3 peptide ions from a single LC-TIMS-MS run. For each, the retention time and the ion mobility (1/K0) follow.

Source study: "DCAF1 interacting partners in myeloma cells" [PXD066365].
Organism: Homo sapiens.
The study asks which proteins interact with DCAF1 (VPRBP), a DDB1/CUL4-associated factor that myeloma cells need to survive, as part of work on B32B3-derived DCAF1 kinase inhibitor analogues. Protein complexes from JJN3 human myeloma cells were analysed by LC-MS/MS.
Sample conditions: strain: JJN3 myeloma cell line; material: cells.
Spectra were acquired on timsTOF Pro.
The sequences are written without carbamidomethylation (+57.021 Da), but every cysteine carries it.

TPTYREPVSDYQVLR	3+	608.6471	64.1	0.822
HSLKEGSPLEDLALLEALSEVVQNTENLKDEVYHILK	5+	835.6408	118.6	1.061
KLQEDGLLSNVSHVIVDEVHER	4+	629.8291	91.3	0.895